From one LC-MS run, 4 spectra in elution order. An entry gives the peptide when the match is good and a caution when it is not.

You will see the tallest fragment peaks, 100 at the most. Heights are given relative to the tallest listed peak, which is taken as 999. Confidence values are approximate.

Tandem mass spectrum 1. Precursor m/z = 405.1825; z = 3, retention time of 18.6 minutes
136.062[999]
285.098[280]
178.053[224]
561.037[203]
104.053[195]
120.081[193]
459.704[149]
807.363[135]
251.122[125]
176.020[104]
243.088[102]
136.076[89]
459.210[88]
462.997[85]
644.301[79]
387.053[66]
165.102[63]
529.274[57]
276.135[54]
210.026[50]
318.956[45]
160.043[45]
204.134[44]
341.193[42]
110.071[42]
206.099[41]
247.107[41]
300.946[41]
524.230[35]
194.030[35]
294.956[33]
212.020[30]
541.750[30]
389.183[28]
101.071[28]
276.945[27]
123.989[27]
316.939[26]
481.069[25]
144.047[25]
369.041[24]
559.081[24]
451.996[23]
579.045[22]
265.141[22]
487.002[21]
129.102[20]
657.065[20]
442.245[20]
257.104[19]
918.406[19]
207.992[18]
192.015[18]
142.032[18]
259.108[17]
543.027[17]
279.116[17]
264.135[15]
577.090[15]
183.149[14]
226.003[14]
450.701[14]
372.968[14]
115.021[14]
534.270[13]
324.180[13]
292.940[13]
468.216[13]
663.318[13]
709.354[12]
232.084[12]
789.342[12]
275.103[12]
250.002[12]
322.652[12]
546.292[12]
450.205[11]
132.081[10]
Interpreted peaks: y2 +GK at 204.134, y3 +H at 341.193, y4 +T at 442.245, y5 +S at 529.274, y5 2+ at 265.141, y6 +D at 644.301, y6 2+ at 322.652, y7 +Y at 807.363, y8 2+ +Q at 468.216, y9 2+ +F at 541.750, b2 +MF at 279.116, y1-H2O at 129.102, y8-H2O 2+ at 459.210, y8-NH3 2+ at 459.704, a2 at 251.122, immonium Q at 101.071, immonium M at 104.053, immonium H at 110.071, immonium F at 120.081, immonium Y at 136.076
Candidate sequences: {"MFQYDSTHGK": 0.99}
PTMs: none; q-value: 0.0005; Protein's organism: Homo sapiens; Peptide ends: one end was not made by the enzyme

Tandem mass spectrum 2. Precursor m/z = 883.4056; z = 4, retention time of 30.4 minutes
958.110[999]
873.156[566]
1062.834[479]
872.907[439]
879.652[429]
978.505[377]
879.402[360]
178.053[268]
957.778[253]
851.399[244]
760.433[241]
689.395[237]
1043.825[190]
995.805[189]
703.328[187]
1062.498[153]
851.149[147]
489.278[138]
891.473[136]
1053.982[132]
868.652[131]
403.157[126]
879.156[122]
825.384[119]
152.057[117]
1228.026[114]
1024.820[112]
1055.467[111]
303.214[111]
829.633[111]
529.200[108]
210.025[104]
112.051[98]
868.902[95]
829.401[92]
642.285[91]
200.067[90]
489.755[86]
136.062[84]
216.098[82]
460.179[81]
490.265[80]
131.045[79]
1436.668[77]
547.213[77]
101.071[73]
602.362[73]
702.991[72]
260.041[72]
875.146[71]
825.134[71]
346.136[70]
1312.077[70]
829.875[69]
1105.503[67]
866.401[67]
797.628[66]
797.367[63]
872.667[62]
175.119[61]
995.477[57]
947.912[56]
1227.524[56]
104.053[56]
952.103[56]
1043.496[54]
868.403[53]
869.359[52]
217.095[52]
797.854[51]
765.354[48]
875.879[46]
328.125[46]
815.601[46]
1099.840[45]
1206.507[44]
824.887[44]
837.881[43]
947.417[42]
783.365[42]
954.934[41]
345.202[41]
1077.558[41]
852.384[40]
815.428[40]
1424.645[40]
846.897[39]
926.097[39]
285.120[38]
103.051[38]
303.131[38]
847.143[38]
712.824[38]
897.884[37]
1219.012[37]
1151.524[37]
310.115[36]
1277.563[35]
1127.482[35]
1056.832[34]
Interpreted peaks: y1 +R at 175.119, y2 +K at 303.214, y4 +GE at 489.278, y5 +L at 602.362, y6 +S at 689.395, y6 2+ at 345.202, y7 +A at 760.433, y8 +M at 891.473, y9 +S at 978.505, y9 2+ at 489.755, y10 +V at 1077.558, y19 2+ at 1053.982, y19 3+ at 702.991, y26 3+ at 957.778, y27 3+ +L at 995.477, y29 3+ +GS at 1043.496, y30 3+ +G at 1062.498, b1 +(carb)-S at 131.045, b3 +SQ at 346.136, b4 +G at 403.157, b5 +G at 460.179, b6 +S at 547.213, b14 at 1424.645, b14 2+ at 712.824, b16 2+ +PQ at 825.384, b23 2+ at 1227.524, y16-NH3 2+ at 868.403, b2-H2O at 200.067, b3-H2O at 328.125, b6-H2O at 529.200, b7-H2O at 642.285, b23-NH3 2+ at 1219.012, a1 at 103.051, parent-NH3 4+ at 879.156, immonium Q at 101.071, immonium M at 104.053, y16-NH3 2+ 13C at 868.902, parent-NH3 4+ 13C at 879.402, parent-NH3 4+ 13C2 at 879.652, y27 3+ 13C at 995.805, y29 3+ 13C at 1043.825, y30 3+ 13C at 1062.834, b23 2+ 13C at 1228.026
Candidate sequences: {"(carb)-SSQGGSLPSEEKGHPQEESEESNVSMASLGEKR": 0.85}
PTMs: carbamylation on the N-terminus; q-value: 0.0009; Protein's organism: Homo sapiens

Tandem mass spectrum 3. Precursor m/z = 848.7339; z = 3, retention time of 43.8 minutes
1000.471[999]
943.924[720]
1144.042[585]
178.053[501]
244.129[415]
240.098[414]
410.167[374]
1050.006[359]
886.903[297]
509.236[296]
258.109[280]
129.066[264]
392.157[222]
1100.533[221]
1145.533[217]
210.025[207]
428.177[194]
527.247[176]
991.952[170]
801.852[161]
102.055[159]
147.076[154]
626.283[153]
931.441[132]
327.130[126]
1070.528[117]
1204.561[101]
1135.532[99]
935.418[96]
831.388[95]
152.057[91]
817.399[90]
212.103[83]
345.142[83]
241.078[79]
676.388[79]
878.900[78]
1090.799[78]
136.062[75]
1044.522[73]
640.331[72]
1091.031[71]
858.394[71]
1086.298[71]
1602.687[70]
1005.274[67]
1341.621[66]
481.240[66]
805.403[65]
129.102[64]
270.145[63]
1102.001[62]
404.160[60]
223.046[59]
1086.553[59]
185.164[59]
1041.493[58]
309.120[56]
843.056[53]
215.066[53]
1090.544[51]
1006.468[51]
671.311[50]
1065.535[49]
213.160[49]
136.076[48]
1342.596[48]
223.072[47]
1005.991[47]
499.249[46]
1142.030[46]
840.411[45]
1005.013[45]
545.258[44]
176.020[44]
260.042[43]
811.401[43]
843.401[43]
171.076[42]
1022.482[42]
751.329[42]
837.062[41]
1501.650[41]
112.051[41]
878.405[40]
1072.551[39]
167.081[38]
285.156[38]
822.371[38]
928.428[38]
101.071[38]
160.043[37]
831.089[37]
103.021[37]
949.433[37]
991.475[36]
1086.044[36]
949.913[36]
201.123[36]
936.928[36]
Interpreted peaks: none made
Candidate sequences: unassigned

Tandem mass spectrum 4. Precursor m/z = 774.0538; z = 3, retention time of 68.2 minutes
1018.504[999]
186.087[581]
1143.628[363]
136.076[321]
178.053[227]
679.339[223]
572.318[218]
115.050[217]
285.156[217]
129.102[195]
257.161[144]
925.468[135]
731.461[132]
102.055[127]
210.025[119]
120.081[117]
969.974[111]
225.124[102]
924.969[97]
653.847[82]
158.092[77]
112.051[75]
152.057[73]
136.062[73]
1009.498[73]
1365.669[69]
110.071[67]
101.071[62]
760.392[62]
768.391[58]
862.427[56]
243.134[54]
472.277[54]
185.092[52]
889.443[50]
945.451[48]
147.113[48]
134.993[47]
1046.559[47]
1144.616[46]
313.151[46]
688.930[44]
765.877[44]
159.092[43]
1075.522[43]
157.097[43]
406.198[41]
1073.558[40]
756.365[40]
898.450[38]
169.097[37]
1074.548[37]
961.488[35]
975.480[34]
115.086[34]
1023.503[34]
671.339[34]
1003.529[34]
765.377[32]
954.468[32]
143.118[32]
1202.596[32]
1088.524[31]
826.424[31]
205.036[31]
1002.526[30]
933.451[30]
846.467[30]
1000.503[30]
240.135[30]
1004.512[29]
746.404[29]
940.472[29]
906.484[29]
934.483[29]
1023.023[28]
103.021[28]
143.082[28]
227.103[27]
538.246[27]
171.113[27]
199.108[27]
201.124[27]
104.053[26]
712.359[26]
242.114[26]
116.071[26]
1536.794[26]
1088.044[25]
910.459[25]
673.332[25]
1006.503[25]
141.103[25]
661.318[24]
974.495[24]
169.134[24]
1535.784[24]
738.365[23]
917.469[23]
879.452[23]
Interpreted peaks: y1 +K at 147.113, y6 at 760.392, y7 +E at 889.443, y8 +L at 1002.526, y9 +A at 1073.558, y10 +E at 1202.596, y11 +Y at 1365.669, y13 +GI at 1535.784, y13 2+ at 768.391, y15 2+ +ST at 862.427, y18 2+ +SGA at 969.974, y19 2+ +P at 1018.504, y19 3+ at 679.339, y20 3+ +V at 712.359, b1 +(carb)-A at 115.050, b2 +A at 186.087, b3 +V at 285.156, y1-H2O at 129.102, y19-H2O 2+ at 1009.498, b18-H2O 2+ at 906.484, a2 at 158.092, a3 at 257.161, internal AV-CO at 143.118, internal PS-CO at 157.097, internal AV at 171.113, internal PS at 185.092, internal LE-H2O at 225.124, internal PSG at 242.114, internal LE at 243.134, internal PSGA at 313.151, internal IYE at 406.198, immonium E at 102.055, immonium Y at 136.076, y8 13C at 1003.529, y13 13C at 1536.794
Candidate sequences: {"(carb)-AAVPSGASTGIYEALELRDNDK": 0.85}
PTMs: carbamylation on the N-terminus; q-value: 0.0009; Protein's organism: Homo sapiens

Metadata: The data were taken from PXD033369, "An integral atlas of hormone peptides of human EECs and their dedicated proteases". The material is from Homo sapiens. Conditions of this sample: genotype: CPE knockout. Proteolysis: trypsin. The experiment used Orbitrap Exploris 480 as its mass spectrometer.